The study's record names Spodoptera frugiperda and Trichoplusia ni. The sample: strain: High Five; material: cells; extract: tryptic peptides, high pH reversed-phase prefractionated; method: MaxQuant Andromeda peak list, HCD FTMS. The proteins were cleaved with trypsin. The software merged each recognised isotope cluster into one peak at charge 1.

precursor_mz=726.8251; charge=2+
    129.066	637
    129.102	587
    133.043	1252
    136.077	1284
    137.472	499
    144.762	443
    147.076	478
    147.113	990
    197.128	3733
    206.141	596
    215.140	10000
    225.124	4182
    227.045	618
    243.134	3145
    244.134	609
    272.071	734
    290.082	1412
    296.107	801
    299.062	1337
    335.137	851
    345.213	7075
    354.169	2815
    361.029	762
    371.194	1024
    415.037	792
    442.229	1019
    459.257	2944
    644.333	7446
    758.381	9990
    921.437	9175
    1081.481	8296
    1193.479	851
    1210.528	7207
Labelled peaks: y1 +K (147.113); y3 +PT (345.213); y4 +N (459.257); y6 +GQ (644.333); y7 +N (758.381); y8 +Y (921.437); y9 +C(cam) (1081.481); y10 +E (1210.528); b2 +EL (243.134); y1-H2O (129.102); y4-NH3 (442.229); y10-NH3 (1193.479); b2-H2O (225.124); b3-H2O (354.169); a2 (215.140); int. EC(cam)-H2O (272.071); int. EC(cam) (290.082); int. YNG (335.137); C(cam) immonium (133.043); Y immonium (136.077)
Best hit: ELEC(cam)YNGQNPTK
Posterior probability: 99%
Modified residues: carbamidomethylation on C4 | Elemental formula: C60H93N17O23S | Calculated monoisotopic mass: 1451.6351 Da | Error: +0.4 ppm | Share of listed intensity explained: 87% | Bond coverage: 8 of 11 | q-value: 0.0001 | Observed mass: 1451.636 Da | Stretches of unproven order: E1-L2, G7-Q8, P10-T11